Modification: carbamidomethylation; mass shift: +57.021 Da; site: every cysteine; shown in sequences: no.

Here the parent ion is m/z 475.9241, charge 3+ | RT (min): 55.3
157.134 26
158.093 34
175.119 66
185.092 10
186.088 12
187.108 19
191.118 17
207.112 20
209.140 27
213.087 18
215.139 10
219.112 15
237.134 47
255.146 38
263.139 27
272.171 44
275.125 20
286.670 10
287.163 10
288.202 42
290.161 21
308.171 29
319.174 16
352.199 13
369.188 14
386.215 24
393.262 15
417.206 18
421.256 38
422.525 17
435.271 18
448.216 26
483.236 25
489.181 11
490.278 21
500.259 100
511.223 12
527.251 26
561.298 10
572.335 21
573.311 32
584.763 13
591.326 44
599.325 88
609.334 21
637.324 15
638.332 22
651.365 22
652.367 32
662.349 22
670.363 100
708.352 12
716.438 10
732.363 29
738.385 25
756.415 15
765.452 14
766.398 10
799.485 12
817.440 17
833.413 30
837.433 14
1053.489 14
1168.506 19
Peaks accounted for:
- y1, 175.12
- y2, 272.17
- y3, 386.22
- y4, 500.26
- y5, 599.33
- y6, 670.36
- y7, 817.44
- b2, 237.13
- b3, 308.17
- b4, 421.26
- b6, 609.33
- y1-NH3, 158.09
- y2-NH3, 255.15
- y3-NH3, 369.19
- y4-NH3, 483.24
- b3-H2O, 290.16
- b5-H2O, 490.28
- b6-H2O, 591.33
- b7-H2O, 738.39
- a2, 209.14
- a4, 393.26
- internal FA-CO, 191.12
- internal FA, 219.11
Potential peptides:
* HVALSTFAVNNPR, probability 99%
Theoretical neutral mass: 1424.7524 Da; Mass error: -1.4 ppm; Matched intensity: 54%; Bond coverage: 10 of 12

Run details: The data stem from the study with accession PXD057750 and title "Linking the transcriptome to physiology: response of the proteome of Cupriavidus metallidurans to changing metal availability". The sample is from Cupriavidus metallidurans CH34. The sample: medium: Tris-buffered mineral salt medium with sodium gluconate. Digestion was done with trypsin. Acquired on Orbitrap Exploris 480 with HCD.